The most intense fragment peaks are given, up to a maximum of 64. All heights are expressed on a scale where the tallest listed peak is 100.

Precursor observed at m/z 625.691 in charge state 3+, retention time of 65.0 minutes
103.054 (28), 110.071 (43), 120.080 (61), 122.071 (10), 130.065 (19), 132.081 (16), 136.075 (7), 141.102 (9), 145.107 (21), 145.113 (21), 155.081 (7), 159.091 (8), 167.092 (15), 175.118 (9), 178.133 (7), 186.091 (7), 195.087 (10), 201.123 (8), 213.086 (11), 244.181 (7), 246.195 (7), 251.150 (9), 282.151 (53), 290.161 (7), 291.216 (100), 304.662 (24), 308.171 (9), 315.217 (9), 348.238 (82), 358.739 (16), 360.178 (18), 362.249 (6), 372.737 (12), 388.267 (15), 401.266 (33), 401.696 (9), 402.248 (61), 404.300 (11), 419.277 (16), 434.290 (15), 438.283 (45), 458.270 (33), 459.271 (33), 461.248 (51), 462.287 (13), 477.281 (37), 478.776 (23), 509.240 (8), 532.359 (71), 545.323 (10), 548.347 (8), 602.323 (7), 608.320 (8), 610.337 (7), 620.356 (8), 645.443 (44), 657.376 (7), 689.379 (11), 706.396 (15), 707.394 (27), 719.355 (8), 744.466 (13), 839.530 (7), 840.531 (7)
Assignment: [iTRAQ4plex]-VAFTGSTEVGHLIQK[iTRAQ4plex]
Confidence: near certain
Molecular formula: C79[13C]6H139N21[15N]2O24; Backbone bonds with an ion: 10 of 14; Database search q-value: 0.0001; From protein: Aldehyde dehydrogenase X, mitochondrial (ALDH1B1, P30837); Residues: 258-272
Fragment ions: 110.071 = H immonium, 120.080 = F immonium, 244.181 = b(1), 291.216 = y(1), 315.217 = b(2), 401.266 = y(2)-H2O, 402.248 = y(2)-NH3, 419.277 = y(2), 434.290 = a(3), 462.287 = b(3), 532.359 = y(3), 545.323 = b(4)-H2O, 620.356 = b(5), 645.443 = y(4), 689.379 = b(6)-H2O, 707.394 = b(6), 839.530 = y(6)

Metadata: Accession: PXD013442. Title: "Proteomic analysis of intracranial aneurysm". The sample is from Homo sapiens. Pooled tissue disrupted in liquid nitrogen, lysed in 0.5% SDS/100 mM TEAB, BCA assay; serum pooled and depleted with MARS-14 column; iTRAQ labelling; LC-MS/MS on LTQ Orbitrap. Proteolysis was carried out with trypsin. These are HCD spectra acquired on LTQ Orbitrap.